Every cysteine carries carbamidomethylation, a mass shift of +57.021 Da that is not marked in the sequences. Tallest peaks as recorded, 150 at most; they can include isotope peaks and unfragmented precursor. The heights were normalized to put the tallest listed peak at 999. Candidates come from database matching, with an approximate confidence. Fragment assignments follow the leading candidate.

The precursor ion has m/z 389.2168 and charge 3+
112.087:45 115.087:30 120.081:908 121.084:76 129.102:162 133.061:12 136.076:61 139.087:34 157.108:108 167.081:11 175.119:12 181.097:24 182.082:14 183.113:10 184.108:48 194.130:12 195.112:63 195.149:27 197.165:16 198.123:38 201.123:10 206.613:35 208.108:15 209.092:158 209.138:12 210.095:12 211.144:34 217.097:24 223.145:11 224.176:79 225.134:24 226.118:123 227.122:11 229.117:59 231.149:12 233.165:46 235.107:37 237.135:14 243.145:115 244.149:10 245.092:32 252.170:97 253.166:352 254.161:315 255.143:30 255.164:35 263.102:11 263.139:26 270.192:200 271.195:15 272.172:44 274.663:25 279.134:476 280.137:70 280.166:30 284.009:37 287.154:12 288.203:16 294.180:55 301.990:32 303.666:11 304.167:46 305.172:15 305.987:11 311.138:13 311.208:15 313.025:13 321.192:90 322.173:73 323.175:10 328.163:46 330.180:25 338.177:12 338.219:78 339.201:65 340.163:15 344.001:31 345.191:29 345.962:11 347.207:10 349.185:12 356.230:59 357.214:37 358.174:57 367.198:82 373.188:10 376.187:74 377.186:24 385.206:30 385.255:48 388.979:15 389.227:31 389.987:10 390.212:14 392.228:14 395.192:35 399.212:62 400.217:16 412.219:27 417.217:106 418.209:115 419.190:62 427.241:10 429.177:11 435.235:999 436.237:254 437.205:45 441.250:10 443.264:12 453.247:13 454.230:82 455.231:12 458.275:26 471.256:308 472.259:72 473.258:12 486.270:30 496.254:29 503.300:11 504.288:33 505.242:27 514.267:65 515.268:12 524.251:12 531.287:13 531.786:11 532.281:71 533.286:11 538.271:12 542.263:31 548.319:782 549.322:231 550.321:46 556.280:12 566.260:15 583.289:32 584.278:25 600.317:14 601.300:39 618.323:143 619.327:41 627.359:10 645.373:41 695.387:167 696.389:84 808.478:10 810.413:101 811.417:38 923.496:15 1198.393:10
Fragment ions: 182.082 [y1] | 279.134 [y2] | 435.235 [y3] | 548.319 [y4] | 274.663 [y4^2] | 695.387 [y5] | 810.413 [y6] | 923.496 [y7] | 243.145 [b2] | 356.230 [b3] | 471.256 [b4] | 618.323 [b5] | 418.209 [y3-NH3] | 531.287 [y4-NH3] | 225.134 [b2-H2O] | 226.118 [b2-NH3] | 338.219 [b3-H2O] | 339.201 [b3-NH3] | 453.247 [b4-H2O] | 454.230 [b4-NH3] | 600.317 [b5-H2O] | 601.300 [b5-NH3] | 443.264 [a4] | 201.123 [int. LD-CO] | 229.117 [int. LD] | 235.107 [int. DF-CO] | 254.161 [int. RP] | 263.102 [int. DF] | 270.192 [int. LR] | 357.214 [int. KLD] | 376.187 [int. LDF] | 112.087 [immonium R-NH3] | 120.081 [immonium F] | 136.076 [immonium Y] | 121.084 [immonium F isotope] | 227.122 [b2-NH3 isotope] | 244.149 [b2 isotope] | 255.164 [int. RP isotope] | 271.195 [int. LR isotope] | 280.137 [y2 isotope] | 436.237 [y3 isotope] | 455.231 [b4-NH3 isotope] | 472.259 [b4 isotope] | 473.258 [b4 2nd isotope] | 549.322 [y4 isotope] | 550.321 [y4 2nd isotope] | 619.327 [b5 isotope] | 696.389 [y5 isotope] | 811.417 [y6 isotope]
Suggested sequence: NKLDFLRPY 0.99
Modified residues: none; Calculated monoisotopic mass: 1164.6291 Da; Precursor mass error: -0.5 ppm; Explained intensity: 65%; Backbone bonds with an ion: 7 of 8; Organism: Homo sapiens; Order not fixed by the main ion series: N1-K2

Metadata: Organism of origin: Homo sapiens. Frag. method: HCD.